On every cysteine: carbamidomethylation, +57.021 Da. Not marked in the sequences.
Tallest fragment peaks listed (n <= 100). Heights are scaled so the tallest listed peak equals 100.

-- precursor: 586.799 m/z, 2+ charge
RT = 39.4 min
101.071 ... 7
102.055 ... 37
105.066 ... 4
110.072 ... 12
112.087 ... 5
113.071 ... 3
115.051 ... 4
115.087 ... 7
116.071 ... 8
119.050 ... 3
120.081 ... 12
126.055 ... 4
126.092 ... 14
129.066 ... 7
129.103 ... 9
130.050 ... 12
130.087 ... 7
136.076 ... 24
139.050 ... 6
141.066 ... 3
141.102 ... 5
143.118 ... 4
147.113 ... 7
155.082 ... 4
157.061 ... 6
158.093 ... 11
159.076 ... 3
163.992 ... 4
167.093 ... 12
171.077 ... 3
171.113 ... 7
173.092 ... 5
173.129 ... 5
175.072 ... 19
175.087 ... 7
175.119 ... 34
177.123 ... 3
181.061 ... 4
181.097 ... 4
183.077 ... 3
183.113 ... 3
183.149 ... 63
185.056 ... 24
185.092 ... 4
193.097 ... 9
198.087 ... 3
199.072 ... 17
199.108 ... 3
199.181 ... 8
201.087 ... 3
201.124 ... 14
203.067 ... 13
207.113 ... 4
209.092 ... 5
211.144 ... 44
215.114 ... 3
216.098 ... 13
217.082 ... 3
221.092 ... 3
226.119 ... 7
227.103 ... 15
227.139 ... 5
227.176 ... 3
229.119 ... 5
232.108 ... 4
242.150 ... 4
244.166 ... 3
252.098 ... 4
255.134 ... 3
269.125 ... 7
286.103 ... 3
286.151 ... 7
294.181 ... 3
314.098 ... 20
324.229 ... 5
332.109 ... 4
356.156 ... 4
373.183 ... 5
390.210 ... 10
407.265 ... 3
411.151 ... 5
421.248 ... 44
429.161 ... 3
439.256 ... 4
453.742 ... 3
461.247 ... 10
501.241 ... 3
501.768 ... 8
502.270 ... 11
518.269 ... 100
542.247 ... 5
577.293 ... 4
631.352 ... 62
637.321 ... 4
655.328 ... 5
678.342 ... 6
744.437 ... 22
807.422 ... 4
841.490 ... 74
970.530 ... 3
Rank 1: DSEPLIGASQR
How sure: confident, 99%
Close rivals: none in contention
Modified residues: none | Chemical formula: C48H81N15O19 | Calculated monoisotopic mass: 1171.5833 Da | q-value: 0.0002
Peaks accounted for: 175.119 is y1 | 390.210 is y3 | 461.247 is y4 | 518.269 is y5 | 631.352 is y6 | 744.437 is y7 | 841.490 is y8 | 421.248 is y8^2+ | 970.530 is y9 | 203.067 is b2 | 332.109 is b3 | 429.161 is b4 | 542.247 is b5 | 655.328 is b6 | 158.093 is y1-17 | 286.151 is y2-17 | 373.183 is y3-17 | 501.241 is y5-17 | 185.056 is b2-18 | 314.098 is b3-18 | 411.151 is b4-18 | 637.321 is b6-18 | 175.072 is a2 | 129.066 is int GA | 141.066 is int AS-18 | 143.118 is int IG-28 | 159.076 is int AS | 171.113 is int IG | 183.149 is int PL-28 | 198.087 is int SQ-18 | 199.072 is int SE-18 | 199.108 is int EP-28 | 199.181 is int LI-28 | 209.092 is int EP-18 | 211.144 is int PL | 216.098 is int SQ | 217.082 is int SE | 227.103 is int EP | 227.176 is int LI | 242.150 is int IGA | 324.229 is int PLI | 101.071 is Imm-Q | 102.055 is Imm-E | 112.087 is Imm-R-17

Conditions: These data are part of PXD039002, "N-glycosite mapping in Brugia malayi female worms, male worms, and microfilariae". The sample under study is from Brugia malayi. The sample: material: microfilariae; time: microfilariae; treatment: PNGase F deglycosylation in 18O water; extract: total tryptic peptides (no enrichment). Protease: trypsin. Recorded with HCD fragmentation (instrument: Q Exactive).